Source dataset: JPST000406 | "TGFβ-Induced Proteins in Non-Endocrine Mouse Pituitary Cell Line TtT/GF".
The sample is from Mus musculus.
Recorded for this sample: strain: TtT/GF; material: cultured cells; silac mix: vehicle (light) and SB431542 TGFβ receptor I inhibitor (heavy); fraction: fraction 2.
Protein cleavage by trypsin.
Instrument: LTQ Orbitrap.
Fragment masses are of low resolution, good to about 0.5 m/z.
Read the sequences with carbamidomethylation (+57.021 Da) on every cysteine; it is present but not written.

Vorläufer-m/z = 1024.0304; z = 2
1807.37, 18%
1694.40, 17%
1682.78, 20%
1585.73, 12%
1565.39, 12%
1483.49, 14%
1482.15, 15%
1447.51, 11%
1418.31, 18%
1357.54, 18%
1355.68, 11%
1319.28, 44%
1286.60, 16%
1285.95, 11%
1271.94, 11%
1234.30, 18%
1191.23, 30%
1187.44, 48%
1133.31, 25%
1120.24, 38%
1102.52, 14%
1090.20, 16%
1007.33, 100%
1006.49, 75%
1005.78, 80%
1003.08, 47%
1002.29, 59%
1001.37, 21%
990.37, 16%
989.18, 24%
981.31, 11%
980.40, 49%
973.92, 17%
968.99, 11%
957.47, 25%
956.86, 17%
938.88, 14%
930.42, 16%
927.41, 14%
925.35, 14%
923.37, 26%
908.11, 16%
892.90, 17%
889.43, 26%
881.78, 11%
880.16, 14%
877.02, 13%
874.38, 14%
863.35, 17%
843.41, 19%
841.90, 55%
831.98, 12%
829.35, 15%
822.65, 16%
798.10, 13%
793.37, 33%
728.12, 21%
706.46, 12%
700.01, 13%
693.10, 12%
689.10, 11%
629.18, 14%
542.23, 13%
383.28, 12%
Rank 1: NSYPDLAVGSLSDSVTIFR(+6)
Match confidence: 99%
Not ruled out: n/a
Elemental formula: C84[13C]6H141N23O31 | Theoretical neutral mass: 2046.0365 Da | Error: +4.8 ppm | Explained intensity: 23% | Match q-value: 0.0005 | Observed mass: 2046.046 Da
Fragment assignments:
- 542.23: y4
- 728.12: y6
- 793.37: y15++
- 841.90: y16++
- 843.41: y7
- 923.37: y17++
- 930.42: y8
- 1187.44: y11
- 1286.60: y12
- 1319.28: b13
- 1357.54: y13
- 1585.73: y15
- 1682.78: y16